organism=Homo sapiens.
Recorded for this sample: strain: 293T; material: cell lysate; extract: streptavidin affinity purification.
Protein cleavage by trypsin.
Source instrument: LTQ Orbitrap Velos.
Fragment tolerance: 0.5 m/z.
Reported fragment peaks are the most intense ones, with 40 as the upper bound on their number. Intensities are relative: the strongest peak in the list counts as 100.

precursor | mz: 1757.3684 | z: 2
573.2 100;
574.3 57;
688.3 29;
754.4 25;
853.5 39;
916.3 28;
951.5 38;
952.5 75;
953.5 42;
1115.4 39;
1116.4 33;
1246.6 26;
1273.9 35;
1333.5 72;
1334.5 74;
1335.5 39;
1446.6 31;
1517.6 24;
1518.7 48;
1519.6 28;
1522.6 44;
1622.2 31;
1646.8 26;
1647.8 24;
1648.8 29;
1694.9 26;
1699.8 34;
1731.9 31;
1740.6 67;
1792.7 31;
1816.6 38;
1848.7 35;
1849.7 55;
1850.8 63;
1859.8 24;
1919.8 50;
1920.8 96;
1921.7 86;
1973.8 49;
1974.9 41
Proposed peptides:
#1 QETISLVVVPSNVDIATTEALSMAQEVDPEGDR (confidence 0.90)
Modifications: none
Calculated monoisotopic mass: 3512.7192 Da
Matched intensity: 45%
Backbone bonds with an ion: 11 of 32
Protein match: Interferon-induced GTP-binding protein Mx1 (MX1, P20591)
Explained peaks: 573.2 -> y5; 688.3 -> y6 +D; 916.3 -> y8 +EV; 1115.4 -> y10 +AQ; 1246.6 -> y11 +M; 1333.5 -> y12 +S; 1446.6 -> y13 +L; 1517.6 -> y14 +A; 1646.8 -> y15 +E; 1848.7 -> y17 +TT; 1919.8 -> y18 +A; 754.4 -> b7-NH3; 951.5 -> b9-H2O; 952.5 -> b9-NH3; 1648.8 -> b16-NH3; 953.5 -> b9-NH3 isotope; 1116.4 -> y10 isotope; 1334.5 -> y12 isotope; 1647.8 -> y15 isotope